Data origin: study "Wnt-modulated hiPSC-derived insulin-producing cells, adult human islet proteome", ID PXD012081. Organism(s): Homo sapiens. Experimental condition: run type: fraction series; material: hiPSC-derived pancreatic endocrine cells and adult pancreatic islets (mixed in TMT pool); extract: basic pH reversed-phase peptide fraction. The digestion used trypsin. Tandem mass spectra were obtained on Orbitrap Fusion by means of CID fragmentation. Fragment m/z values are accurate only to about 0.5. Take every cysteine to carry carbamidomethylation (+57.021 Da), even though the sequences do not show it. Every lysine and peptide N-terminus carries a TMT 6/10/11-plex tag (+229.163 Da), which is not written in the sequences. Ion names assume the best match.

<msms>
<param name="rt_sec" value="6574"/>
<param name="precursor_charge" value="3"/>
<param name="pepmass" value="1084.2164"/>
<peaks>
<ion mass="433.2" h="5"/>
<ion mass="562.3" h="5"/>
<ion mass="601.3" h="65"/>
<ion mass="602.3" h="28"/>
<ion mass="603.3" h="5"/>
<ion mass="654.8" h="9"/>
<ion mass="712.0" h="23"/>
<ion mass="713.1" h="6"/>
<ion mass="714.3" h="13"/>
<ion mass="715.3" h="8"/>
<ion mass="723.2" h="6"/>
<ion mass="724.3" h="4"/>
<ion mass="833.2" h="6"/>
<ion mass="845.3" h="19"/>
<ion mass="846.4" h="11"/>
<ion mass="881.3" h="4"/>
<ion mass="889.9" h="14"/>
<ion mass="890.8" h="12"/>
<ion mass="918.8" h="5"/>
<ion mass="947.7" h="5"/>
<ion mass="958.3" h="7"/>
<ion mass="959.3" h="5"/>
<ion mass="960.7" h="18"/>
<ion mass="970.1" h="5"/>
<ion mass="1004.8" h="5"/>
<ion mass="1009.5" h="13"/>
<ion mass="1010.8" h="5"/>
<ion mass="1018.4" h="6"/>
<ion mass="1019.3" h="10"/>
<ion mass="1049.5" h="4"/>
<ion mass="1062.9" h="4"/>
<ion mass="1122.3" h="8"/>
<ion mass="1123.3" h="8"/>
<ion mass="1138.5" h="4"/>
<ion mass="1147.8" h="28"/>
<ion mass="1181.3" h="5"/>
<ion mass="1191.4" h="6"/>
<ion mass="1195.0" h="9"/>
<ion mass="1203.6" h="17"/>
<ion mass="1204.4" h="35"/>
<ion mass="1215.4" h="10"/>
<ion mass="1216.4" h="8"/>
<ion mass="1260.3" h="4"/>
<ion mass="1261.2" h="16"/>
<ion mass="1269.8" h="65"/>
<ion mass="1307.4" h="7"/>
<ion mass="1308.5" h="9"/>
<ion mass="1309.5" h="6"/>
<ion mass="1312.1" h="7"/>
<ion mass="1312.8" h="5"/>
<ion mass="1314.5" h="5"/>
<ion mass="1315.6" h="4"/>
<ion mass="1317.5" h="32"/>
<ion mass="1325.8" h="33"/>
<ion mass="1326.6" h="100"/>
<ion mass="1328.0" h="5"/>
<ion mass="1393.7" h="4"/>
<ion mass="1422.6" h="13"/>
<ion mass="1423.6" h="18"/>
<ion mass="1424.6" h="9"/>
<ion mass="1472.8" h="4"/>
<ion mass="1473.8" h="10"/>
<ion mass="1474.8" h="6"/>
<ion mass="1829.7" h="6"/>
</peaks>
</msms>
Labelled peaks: y4+ 601.3; b24++ 1325.8; y4+ M+1 602.3; b12++ 712.0; y6+ 845.3; b22++ 1203.6; b16++ 889.9; y5+ 714.3; b19-H2O++ 1009.5; b12+ 1422.6; y6+ M+1 846.4; y27-H2O++ 1473.8; b22-NH3++ or b22-H2O++ 1195.0; y20++ or b9+ 1122.3; y5+ M+1 715.3; b11+ 1307.4; b6+ 723.2; b19++ 1018.4; y2+ 433.2; b17++ 918.8; y10+ 1314.5; y12+ 1472.8; y10+ M+1 1315.6
Interpretation: GGPPGQFHDNAN[Deamidated]GGQNGTVQEIMIPAGK (30%) / GGPPGQ[Deamidated]FHDNANGGQNGTVQEIMIPAGK (25%) / GGPPGQFHDN[Deamidated]ANGGQNGTVQEIMIPAGK (25%)
The site of the modification is ambiguous.
Precursor neutral mass: 3249.627 Da